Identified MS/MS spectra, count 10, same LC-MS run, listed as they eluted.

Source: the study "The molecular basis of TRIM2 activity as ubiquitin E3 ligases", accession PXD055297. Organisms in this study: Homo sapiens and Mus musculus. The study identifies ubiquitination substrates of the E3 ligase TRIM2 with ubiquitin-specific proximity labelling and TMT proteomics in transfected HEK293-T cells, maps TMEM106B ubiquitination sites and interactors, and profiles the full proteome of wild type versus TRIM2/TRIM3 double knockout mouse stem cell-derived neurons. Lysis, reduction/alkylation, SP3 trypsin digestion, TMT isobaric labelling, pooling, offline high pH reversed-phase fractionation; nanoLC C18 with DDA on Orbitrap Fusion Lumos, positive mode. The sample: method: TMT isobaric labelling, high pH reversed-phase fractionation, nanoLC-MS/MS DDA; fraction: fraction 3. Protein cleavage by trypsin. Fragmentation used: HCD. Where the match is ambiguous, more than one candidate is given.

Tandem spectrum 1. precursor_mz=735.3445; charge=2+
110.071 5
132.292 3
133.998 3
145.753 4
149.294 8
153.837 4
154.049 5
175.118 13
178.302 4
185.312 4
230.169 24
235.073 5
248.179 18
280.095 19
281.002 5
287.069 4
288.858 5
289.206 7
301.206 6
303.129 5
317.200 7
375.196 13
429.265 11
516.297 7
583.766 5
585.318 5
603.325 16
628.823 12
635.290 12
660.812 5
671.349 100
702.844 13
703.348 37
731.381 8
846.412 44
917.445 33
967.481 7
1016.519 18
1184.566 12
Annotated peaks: b6 (846.412) | b7 (917.445) | cleaved tag (230.169) | y2 (280.095) | b8 (1016.519) | b4 (603.325) | b2 (429.265) | b5 (731.381) | b3 (516.297) | b1 (301.206) | b4-H2O (585.318) | y3-CH4SO (303.129)
Suggested sequence: [TMT6plex]-AQSSQDAVSSM[Oxidation]N
How sure: confident, 99%
Other contenders: none
Modified residues: a TMT 6/10/11-plex tag on the N-terminus and oxidation on M11 | Calculated mass: 1468.6667 Da | Precursor mass error: +5.3 ppm | Intensity explained: 38% | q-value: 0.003 | Measured neutral mass: 1468.674 Da | Cleavage: one end was not made by the enzyme | Order not fixed by the main ion series: M11-N12

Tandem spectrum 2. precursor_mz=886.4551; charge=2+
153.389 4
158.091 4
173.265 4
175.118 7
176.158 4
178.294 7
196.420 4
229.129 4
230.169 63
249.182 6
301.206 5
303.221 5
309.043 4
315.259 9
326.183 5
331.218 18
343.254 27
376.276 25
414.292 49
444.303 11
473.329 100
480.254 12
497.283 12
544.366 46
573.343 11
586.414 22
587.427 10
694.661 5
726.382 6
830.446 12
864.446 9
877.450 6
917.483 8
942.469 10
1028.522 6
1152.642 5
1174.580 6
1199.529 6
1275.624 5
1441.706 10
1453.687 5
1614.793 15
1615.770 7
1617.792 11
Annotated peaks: cleaved tag (230.169) | b1 (331.218) | y5 (497.283) | y5-NH3 (480.254) | b5 (830.446) | b3 (573.343) | b2 (444.303) | y13 (1441.706) | y9 (942.469) | b6 (917.483) | y1 (175.118) | b8 (1174.580) | p-H2O++ (877.450) | y7 (726.382) | b7-H2O (1028.522) | a1 (303.221) | b9 (1275.624) | y3-NH3 (326.183) | y2-NH3 (229.129) | y1-NH3 (158.091)
Suggested sequence: [TMT6plex]-TLEQESEQTPGPAR
How sure: confident, 99%
Other contenders: none
Modified residues: a TMT 6/10/11-plex tag on the N-terminus | Calculated mass: 1770.8951 Da | Precursor mass error: +0.3 ppm | Intensity explained: 36% | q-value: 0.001 | Protein's organism: Mus musculus | Measured neutral mass: 1770.896 Da | Order not fixed by the main ion series: Q4-E5, P10-A13

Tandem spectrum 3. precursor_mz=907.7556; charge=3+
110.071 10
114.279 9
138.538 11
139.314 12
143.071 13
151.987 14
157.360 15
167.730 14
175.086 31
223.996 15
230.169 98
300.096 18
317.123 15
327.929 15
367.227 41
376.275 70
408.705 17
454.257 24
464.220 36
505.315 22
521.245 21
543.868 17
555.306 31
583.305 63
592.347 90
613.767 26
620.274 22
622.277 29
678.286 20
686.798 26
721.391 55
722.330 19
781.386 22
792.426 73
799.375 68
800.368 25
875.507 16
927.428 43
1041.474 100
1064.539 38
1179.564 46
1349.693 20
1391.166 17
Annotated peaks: b7 (1041.474) | cleaved tag (230.169) | y3 (592.347) | y5 (792.426) | y1 (376.275) | b5 (799.375) | b3 (583.305) | y4 (721.391) | y9 (1179.564) | b6 (927.428) | b1 (367.227) | y8 (1064.539) | b6++ (464.220) | a3 (555.306) | b8++ (622.277) | b9++ (686.798) | b8-NH3++ (613.767) | b2 (454.257) | y2 (505.315) | b7++ (521.245) | b9-NH3++ (678.286) | int(NW[Oxidation]) (317.123) | imm(H) (110.071)
Suggested sequence: [TMT6plex]-HSESEQNW[Oxidation]EAVDGSQAESEK[TMT6plex]
How sure: fairly confident, 90%
Other contenders: none
Modified residues: a TMT 6/10/11-plex tag on the N-terminus, oxidation on W8 and a TMT 6/10/11-plex tag on K20 | Calculated mass: 2720.2567 Da | Precursor mass error: -4.3 ppm | Intensity explained: 75% | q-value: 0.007 | Protein's organism: Mus musculus | Measured neutral mass: 2720.245 Da | Order not fixed by the main ion series: S4-E5, A10-V11, G13-Q15

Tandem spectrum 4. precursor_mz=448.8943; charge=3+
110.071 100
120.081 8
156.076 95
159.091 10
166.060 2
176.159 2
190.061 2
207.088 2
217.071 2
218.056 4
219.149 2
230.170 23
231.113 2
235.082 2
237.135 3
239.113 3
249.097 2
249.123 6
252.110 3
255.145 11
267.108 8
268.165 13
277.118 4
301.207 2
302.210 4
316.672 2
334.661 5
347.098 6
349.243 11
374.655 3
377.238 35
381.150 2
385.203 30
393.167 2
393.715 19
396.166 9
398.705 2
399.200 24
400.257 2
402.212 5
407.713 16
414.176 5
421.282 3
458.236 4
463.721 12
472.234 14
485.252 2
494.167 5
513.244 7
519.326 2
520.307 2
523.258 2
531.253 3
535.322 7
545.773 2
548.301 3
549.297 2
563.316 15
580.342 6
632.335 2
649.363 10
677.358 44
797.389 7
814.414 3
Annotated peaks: imm(H) (110.071) | y1 (156.076) | b3 (677.358) | b1 (377.238) | b4-NH3++ (399.200) | cleaved tag (230.170) | b4++ (407.713) | b2 (563.316) | b5++ (472.234) | b5-NH3++ (463.721) | a1 (349.243) | y2 (255.145) | imm(W) (159.091) | a3 (649.363) | int(HEF-H2O) (396.166) | imm(F) (120.081) | int(HE) (267.108) | b4-NH3 (797.389) | y4-H2O (513.244) | a2 (535.322) | int(EF-CO) (249.123) | y3 (402.212) | y5++ (334.661) | int(HEF) (414.176) | int(EF) (277.118) | y4 (531.253) | y2-H2O (237.135) | int(HE-CO) (239.113) | b4 (814.414) | int(NH) (252.110) | b4-H2O++ (398.705) | int(NHE) (381.150) | int(HE-H2O) (249.097) | b6++ (545.773)
Suggested sequence: [TMT6plex]-FWNHEFVH
How sure: confident, 99%
Other contenders: none
Modified residues: a TMT 6/10/11-plex tag on the N-terminus | Calculated mass: 1343.6614 Da | Precursor mass error: -0.2 ppm | Intensity explained: 79% | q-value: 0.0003 | Measured neutral mass: 1343.661 Da | Cleavage: one end was not made by the enzyme | Order not fixed by the main ion series: none

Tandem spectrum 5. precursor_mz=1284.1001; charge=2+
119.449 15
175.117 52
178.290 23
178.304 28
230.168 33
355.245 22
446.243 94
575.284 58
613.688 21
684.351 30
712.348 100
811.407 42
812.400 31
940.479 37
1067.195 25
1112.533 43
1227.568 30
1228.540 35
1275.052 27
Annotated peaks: b4 (712.348) | b2 (446.243) | b3 (575.284) | y1 (175.117) | y9 (1112.533) | b5 (811.407) | y7 (940.479) | cleaved tag (230.168) | a4 (684.351) | y10 (1227.568)
Suggested sequence: [TMT6plex]-TDEHVIDQGDDGDNFYVIER via the M+1 peak
How sure: fairly confident, 90%
Other contenders: none
Modified residues: a TMT 6/10/11-plex tag on the N-terminus | Calculated mass: 2565.1822 Da | Intensity explained: 70% | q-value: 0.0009 | Protein's organism: Mus musculus | Measured neutral mass: 2566.186 Da (M+1 peak) | Order not fixed by the main ion series: T1-D2, I6-D10, G12-D13, N14-E19

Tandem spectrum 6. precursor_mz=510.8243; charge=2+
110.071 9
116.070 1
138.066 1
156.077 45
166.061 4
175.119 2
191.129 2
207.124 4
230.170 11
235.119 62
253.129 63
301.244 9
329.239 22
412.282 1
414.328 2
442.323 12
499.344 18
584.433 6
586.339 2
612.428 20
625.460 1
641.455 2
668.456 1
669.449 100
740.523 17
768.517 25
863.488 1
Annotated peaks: b5 (669.449) | y2 (253.129) | y2-H2O (235.119) | y1 (156.077) | b6 (768.517) | b1 (329.239) | b4 (612.428) | b3 (499.344) | a6 (740.523) | b2 (442.323) | cleaved tag (230.170) | a1 (301.244) | imm(H) (110.071) | a4 (584.433) | a2 (414.328) | a5 (641.455) | y1-H2O (138.066)
Suggested sequence: [TMT6plex]-VIGLGVPH
How sure: confident, 99%
Other contenders: none
Modified residues: a TMT 6/10/11-plex tag on the N-terminus | Calculated mass: 1019.6331 Da | Precursor mass error: +1.0 ppm | Intensity explained: 96% | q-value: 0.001 | Protein's organism: Mus musculus | Measured neutral mass: 1019.634 Da | Cleavage: one end was not made by the enzyme | Order not fixed by the main ion series: none

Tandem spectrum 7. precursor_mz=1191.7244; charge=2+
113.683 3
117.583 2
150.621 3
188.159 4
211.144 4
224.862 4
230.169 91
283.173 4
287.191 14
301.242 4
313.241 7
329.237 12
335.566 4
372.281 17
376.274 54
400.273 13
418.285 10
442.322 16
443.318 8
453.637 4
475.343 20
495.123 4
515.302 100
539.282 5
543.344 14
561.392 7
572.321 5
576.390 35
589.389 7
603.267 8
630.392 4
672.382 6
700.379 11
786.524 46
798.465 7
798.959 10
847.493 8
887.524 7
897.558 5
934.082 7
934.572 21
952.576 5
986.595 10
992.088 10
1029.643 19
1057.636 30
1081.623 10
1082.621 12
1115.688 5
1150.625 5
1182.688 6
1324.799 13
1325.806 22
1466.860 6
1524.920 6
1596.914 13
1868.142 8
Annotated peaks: b3 (515.302) | cleaved tag (230.169) | y1 (376.274) | y5 (786.524) | y3 (576.390) | b6 (1057.636) | b9 13C (1325.806) | y2 (475.343) | a6 (1029.643) | a2 (372.281) | b1 (287.191) | int(GQK[TMT6plex]) (543.344) | b9 (1324.799) | b2 (400.273) | b5 (700.379) | b12++ 13C (798.959) | y7 (986.595) | b12++ (798.465) | y14++ (934.082) | a5 (672.382) | b11 (1466.860) | y6-H2O (897.558) | int(PLGAAE) (539.282) | b4 (572.321) | int(PL) (211.144)
Suggested sequence: [TMT6plex]-GLN[Deamidated]GQK[TMT6plex]PLGAAEPITVK[TMT6plex] via the M+1 peak
How sure: fairly confident, 90%
Other contenders: none
Modified residues: a TMT 6/10/11-plex tag on the N-terminus, deamidation on N3, a TMT 6/10/11-plex tag on K6 and a TMT 6/10/11-plex tag on K17 | Calculated mass: 2380.4298 Da | Intensity explained: 71% | Measured neutral mass: 2381.434 Da (M+1 peak) | Order not fixed by the main ion series: P7-G9, P13-I14

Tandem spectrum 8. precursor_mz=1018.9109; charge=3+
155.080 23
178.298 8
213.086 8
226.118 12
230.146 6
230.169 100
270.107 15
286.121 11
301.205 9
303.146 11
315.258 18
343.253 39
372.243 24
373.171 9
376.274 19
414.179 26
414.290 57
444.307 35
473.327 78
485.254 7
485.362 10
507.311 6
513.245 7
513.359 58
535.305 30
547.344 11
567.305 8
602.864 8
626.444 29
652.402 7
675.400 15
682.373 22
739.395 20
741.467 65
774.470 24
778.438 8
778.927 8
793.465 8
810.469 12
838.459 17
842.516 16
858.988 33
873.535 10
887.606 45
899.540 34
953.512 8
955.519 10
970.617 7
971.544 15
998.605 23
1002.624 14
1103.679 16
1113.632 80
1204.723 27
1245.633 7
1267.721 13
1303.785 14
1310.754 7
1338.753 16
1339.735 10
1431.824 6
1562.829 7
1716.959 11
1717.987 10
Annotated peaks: cleaved tag (230.169) | b9 (1113.632) | y2 (473.327) | b5 (741.467) | b3 (513.359) | b2 (414.290) | y4 (887.606) | b1 (343.253) | y4++ (444.307) | b7 (899.540) | y12++ (858.988) | b4 (626.444) | y7 (1204.723) | int(PGMQ) (414.179) | int(PG) (155.080) | b8 (998.605) | y1 (376.274) | a1 (315.258) | b12 (1338.753) | b6 (842.516) | y6 (1103.679) | int(DPG) (270.107) | y15++ (971.544) | y8 (1303.785) | y5 (1002.624) | y11++ (810.469) | int(PGA) (226.118) | y12 (1716.959) | int(PGM) (286.121) | a3 (485.362) | int(DTGV) (373.171) | y7++ (602.864) | int(DP) (213.086) | y8++ (652.402) | a8 (970.617) | int(PGMQV) (513.245) | a12 (1310.754)
Suggested sequence: [TMT6plex]-IAVLDTGVDPGAPGMQVTTDGK[TMT6plex]PK[TMT6plex]
How sure: confident, 99%
Other contenders: none
Modified residues: a TMT 6/10/11-plex tag on the N-terminus, a TMT 6/10/11-plex tag on K22 and a TMT 6/10/11-plex tag on K24 | Calculated mass: 3053.7040 Da | Precursor mass error: +2.3 ppm | Intensity explained: 76% | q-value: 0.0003 | Measured neutral mass: 3053.711 Da | Cleavage: one end was not made by the enzyme | Order not fixed by the main ion series: P10-A12, G14-Q16, G21-K22

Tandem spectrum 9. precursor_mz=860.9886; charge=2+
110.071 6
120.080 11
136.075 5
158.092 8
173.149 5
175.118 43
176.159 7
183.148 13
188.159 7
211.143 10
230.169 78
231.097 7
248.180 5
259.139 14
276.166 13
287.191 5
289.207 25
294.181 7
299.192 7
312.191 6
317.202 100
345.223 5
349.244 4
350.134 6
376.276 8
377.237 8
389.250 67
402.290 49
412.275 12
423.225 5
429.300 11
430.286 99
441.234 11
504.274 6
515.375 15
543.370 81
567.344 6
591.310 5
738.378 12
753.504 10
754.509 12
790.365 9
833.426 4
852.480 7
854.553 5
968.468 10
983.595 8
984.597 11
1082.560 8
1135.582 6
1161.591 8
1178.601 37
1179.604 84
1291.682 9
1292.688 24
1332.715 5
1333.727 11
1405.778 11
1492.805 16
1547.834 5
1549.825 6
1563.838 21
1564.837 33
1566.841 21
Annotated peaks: b1 (317.202) | b2 (430.286) | b3 (543.370) | cleaved tag (230.169) | y3 (389.250) | a2 (402.290) | y1 (175.118) | y10 (1178.601) | a1 (289.207) | a3 (515.375) | y2-NH3 (259.139) | int(LP-CO) (183.148) | y2 (276.166) | b2-H2O (412.275) | y6 (738.378) | imm(F) (120.080) | int(PITE) (441.234) | y8 (968.468) | b5 (753.504) | int(LP) (211.143) | y11 (1291.682) | b7 (983.595) | y1-NH3 (158.092) | int(PIT-H2O) (294.181) | p-NH3++ (852.480) | int(TE) (231.097) | int(PIT) (312.191) | int(FSD) (350.134) | y4 (504.274) | b6 (854.553) | y5 (591.310) | b10 (1332.715)
Suggested sequence: [TMT6plex]-SILPITEFSDITR
How sure: confident, 99%
Other contenders: none
Modified residues: a TMT 6/10/11-plex tag on the N-terminus | Calculated mass: 1719.9610 Da | Precursor mass error: +1.0 ppm | Intensity explained: 67% | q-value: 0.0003 | Protein's organism: Mus musculus | Measured neutral mass: 1719.963 Da | Cleavage: one end was not made by the enzyme | Order not fixed by the main ion series: P4-I5

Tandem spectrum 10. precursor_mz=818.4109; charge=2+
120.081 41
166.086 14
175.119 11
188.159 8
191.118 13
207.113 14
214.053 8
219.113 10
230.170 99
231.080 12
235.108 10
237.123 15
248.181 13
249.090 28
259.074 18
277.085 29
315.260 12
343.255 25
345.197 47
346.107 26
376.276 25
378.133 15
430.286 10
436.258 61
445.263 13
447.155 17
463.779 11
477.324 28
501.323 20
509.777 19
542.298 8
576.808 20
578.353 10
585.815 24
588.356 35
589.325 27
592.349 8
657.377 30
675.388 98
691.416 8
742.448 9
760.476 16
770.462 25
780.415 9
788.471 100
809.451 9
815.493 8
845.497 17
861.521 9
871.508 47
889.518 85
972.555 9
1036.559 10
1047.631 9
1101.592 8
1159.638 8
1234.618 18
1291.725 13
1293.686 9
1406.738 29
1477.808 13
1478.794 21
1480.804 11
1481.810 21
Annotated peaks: b6 (788.471) | cleaved tag (230.170) | b5 (675.388) | b7 (889.518) | b7-H2O (871.508) | imm(F) (120.081) | b4 (588.356) | b5-H2O (657.377) | int(M[Oxidation]E) (277.085) | b12-CH4SO (1406.738) | int(TM[Oxidation]) (249.090) | b1 (343.255) | b6-H2O (770.462) | b3 (501.323) | int(M[Oxidation]E-H2O) (259.074) | b10-H2O (1234.618) | a6 (760.476) | int(TM[Oxidation]E) (378.133) | y2 (237.123) | int(SF-CO) (207.113) | y1 (166.086) | a1 (315.260) | int(TM[Oxidation]-H2O) (231.080) | int(SF) (235.108) | b8 (1036.559) | y2-H2O (219.113) | b2 (430.286) | b8-CH4SO (972.555) | a7 (861.521) | b9-CH4SO (1101.592)
Suggested sequence: [TMT6plex]-LSASSLTM[Oxidation]ESFAF
How sure: confident, 99%
Other contenders: none
Modified residues: a TMT 6/10/11-plex tag on the N-terminus and oxidation on M8 | Calculated mass: 1634.8065 Da | Precursor mass error: +0.5 ppm | Intensity explained: 61% | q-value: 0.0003 | Measured neutral mass: 1634.807 Da | Cleavage: one end was not made by the enzyme | Order not fixed by the main ion series: E9-F11